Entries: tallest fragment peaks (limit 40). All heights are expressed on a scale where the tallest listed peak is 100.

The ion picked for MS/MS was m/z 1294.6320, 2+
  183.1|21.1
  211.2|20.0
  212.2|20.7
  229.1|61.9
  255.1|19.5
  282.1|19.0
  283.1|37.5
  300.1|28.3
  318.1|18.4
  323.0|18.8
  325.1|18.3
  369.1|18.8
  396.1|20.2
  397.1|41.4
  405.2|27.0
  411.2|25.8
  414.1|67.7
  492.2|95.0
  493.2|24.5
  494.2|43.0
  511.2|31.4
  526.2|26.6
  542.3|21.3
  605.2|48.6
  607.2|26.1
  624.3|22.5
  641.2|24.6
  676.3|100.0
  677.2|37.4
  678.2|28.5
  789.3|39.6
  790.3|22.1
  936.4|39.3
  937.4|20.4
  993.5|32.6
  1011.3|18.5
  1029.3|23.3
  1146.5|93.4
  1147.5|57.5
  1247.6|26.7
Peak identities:
318.1  y3
405.2  y4
492.2  y5
605.2  y6
676.3  y7
789.3  y8
936.4  y9
1146.5  y11
1247.6  y12
229.1  b2
414.1  b4
511.2  b5
624.3  b6
282.1  b3-H2O
283.1  b3-NH3
396.1  b4-H2O
397.1  b4-NH3
494.2  b5-NH3
607.2  b6-NH3
300.1  b3 or y3-H2O
677.2  y7 iso1
790.3  y8 iso1
937.4  y9 iso1
1147.5  y11 iso1
Possible peptides:
#1 (cam)-NGANPLAEDDTGETPLFIAISSGNK, probability 60%
Neutral mass: 2587.249 Da

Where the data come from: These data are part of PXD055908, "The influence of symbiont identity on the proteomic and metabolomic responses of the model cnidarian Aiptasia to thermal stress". Sample species: Exaiptasia diaphana. Conditions of this sample: material: host tissue fraction (symbionts removed). Protein cleavage by trypsin. Setup: Orbitrap Fusion Lumos, HCD. MS2 resolution: low (0.5 m/z tolerance).